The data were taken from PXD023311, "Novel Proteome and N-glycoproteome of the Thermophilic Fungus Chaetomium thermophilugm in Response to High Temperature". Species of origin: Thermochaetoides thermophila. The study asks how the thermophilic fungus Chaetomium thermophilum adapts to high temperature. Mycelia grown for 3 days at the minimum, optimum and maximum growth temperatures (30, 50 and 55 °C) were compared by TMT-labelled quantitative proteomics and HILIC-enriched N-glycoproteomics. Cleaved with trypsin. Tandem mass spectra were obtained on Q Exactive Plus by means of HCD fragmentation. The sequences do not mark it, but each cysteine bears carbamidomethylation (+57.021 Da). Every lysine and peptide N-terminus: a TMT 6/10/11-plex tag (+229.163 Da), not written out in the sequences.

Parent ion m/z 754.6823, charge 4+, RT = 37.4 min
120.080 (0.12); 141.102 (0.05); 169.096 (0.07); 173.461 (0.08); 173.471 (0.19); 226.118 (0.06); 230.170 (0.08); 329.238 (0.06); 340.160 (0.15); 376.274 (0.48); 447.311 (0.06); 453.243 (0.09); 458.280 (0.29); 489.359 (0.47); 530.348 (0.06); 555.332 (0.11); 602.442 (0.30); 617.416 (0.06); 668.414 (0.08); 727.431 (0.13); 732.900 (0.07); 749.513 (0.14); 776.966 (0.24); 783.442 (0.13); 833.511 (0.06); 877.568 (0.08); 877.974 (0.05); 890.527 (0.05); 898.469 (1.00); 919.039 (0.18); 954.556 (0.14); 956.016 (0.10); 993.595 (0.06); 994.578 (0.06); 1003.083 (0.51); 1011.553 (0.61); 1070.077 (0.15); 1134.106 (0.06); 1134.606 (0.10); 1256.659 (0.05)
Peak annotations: 376.27 is y1+; 489.36 is y2+; 602.44 is y3+; 749.51 is y4+; 877.57 is y5+; 727.43 is y11++; 776.97 is y12++; 833.51 is y13++; 890.53 is y14++; 919.04 is y15++; 954.56 is y16++; 1003.08 is y17++; 329.24 is b1+; 458.28 is b2+; 555.33 is b3+; 668.41 is b4+; 783.44 is b5+; 898.47 is b6+; 1011.55 is b7+; 994.58 is y17-NH3++; 141.10 is PA-CO internal; 169.10 is PA internal; 226.12 is PAG internal; 340.16 is PAGN internal; 453.24 is PAGNI internal; 120.08 is imm F; 230.17 is intact tag
Candidates:
#1 VEPIDDLPAGNIVGLVGIDQFLLK with a sodium ion in place of a proton (+21.982 Da) (unlocalised), high, 90%
Source protein: Elongation factor 2 (CTHT_0033570, G0S5T7); Organism: Chaetomium thermophilum; Measured neutral mass: 3014.700 Da